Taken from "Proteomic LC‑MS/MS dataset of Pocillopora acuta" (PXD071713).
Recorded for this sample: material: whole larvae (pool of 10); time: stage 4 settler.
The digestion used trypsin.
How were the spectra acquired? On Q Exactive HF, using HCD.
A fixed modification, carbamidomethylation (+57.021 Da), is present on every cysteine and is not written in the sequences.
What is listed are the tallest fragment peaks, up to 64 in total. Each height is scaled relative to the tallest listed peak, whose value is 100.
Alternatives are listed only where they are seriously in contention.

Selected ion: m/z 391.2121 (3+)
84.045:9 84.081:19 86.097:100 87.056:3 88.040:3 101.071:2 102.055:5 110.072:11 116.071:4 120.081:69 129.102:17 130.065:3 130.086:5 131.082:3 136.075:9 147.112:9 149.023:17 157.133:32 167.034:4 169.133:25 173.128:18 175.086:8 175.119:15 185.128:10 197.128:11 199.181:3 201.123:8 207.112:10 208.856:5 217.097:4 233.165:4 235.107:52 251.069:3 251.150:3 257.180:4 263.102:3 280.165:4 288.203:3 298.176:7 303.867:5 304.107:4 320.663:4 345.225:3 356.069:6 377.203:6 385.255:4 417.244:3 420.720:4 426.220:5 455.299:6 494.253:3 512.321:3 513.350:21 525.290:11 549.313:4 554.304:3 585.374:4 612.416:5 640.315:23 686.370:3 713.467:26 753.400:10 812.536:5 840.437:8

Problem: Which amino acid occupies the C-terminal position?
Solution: R = arginine.

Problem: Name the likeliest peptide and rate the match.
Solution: ALFSIDVNHR
Conf.: high, 99%

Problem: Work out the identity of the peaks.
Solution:
ion	m/z
immonium L/I	86.097
immonium N	87.056
immonium D	88.040
immonium H	110.072
immonium F	120.081
a2	157.133
int(SI-CO)	173.128
y1	175.119
b2	185.128
int(SI)	201.123
int(FS-CO)	207.112
int(FS-H2O)	217.097
int(FS)	235.107
y5^2+	320.663
y6^2+	377.203
y7^2+	420.720
y3	426.220
y8^2+	494.253
y4	525.290
y5	640.315
y6	753.400
y7	840.437
Likely interfering peptide: DFPVTVPLRK (3+, m/z 391.23): y1 147.112, b2 263.102, y4 513.350, y5 612.416, y6 713.467, y7 812.536